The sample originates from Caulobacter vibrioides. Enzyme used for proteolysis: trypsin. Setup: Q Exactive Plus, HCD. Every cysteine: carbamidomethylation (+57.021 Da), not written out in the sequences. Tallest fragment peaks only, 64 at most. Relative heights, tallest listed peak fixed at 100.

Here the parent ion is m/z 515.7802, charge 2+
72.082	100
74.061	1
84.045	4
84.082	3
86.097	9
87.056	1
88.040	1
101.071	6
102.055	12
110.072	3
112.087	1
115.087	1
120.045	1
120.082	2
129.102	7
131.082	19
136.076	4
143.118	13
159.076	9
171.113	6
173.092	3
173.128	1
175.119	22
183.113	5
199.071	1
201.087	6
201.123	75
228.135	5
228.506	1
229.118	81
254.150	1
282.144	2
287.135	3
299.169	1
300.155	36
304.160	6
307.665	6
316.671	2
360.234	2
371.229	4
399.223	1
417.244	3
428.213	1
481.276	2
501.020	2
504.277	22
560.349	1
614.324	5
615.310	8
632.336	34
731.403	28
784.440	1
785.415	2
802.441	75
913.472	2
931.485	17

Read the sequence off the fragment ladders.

A precursor at m/z 515.7802 with charge 2+ means a neutral mass of 1029.546 Da.

y ladder as read from the C-terminus, with water plus a proton (19.018) as the base:
y1 175.119: +156.101 = R
y2 304.160: +129.041 = E
y3 417.244: +113.084 = L/I
y4 504.277: +87.033 = S
y5 632.336: +128.059 = Q
y6 731.403: +99.067 = V
y7 802.441: +71.038 = A
y8 931.485: +129.044 = E
Subtract the last y ion from the whole peptide (MH+): 99.07 = V

Take a proton (1.007) as the start and read the b series from the N-terminus:
b2 229.118: +228.111 = a gap that may be D + L/I, or E + V, or M + P (this step gives no order)
b3 300.155: +71.037 = A
b4 399.223: +99.068 = V

Matched peptide: VEAVQSIER. Calculated mass: 1029.545 Da. Caveat: nothing in these steps tells L from I.

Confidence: very strong, 99%
Fragment annotation:
y1 175.12
y2 304.16
y3 417.24
y4 504.28
y5 632.34
y5++ 316.67
y6 731.40
y7 802.44
y8 931.49
b2 229.12
b3 300.16
b4 399.22
y2-NH3 287.14
y5-NH3 615.31
y5-H2O++ 307.67
y7-NH3 785.42
y8-H2O 913.47
b3-H2O 282.14
a2 201.12
a4 371.23
internal AV-CO 143.12
internal AV 171.11
internal EA-CO 173.09
internal EA 201.09
internal VQ 228.14
internal AVQ 299.17
internal EAVQ 428.21
imm(V) 72.08
imm(E-H2O) 84.05
imm(L/I) 86.10
imm(Q) 101.07
imm(E) 102.06
imm(R-NH3) 112.09